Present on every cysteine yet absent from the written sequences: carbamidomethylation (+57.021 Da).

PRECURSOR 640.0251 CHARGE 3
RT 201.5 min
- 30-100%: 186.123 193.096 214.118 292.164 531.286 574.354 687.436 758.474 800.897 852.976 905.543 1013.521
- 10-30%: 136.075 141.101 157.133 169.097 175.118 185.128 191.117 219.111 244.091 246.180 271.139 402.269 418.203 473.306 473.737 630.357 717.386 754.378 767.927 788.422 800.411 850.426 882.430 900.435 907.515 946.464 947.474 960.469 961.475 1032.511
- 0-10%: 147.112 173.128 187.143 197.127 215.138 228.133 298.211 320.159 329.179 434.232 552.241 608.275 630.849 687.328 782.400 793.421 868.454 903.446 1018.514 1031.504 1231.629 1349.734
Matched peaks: y1 +K (147.112); y2 +V (246.180); y3++ +V (173.128); y4 +G (402.269); y5 +A (473.306); y6 +T (574.354); y7 +L (687.436); y8 +A (758.474); y9 +F (905.543); y13 (1349.734); y15++ +GK (767.927); y17++ +GI (852.976); b2 +NV (214.118); b3 +G (271.139); b9 (900.435); b10 +L (1013.521); b12 +FA (1231.629); b9-H2O (882.430); a2 (186.123); int AL-CO (157.133); int AL (185.128); int TL-CO (187.143); int FA-CO (191.117); int TL-H2O (197.127); int TL (215.138); int FA (219.111); int GIG (228.133); int TAGV (329.179)
Rank 1: NVGIGKDDTLFALTAGVVK
Confidence: 99%
Mods: none
Molecular formula: C86H144N22O27
Calculated mass: 1917.0571 Da
Precursor error: -1.9 ppm
Intensity explained: 55%
Measured neutral mass: 1917.053 Da
Order not fixed by the main ion series: N1-V2, G5-K6, D7-T9

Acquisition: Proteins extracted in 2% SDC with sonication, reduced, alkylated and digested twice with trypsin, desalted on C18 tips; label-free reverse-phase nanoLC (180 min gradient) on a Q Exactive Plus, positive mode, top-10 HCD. Conditions of this sample: organism: Synechococcus; treatment: cyanophage infection. The peptides come from proteins digested with trypsin. Frag. method: HCD.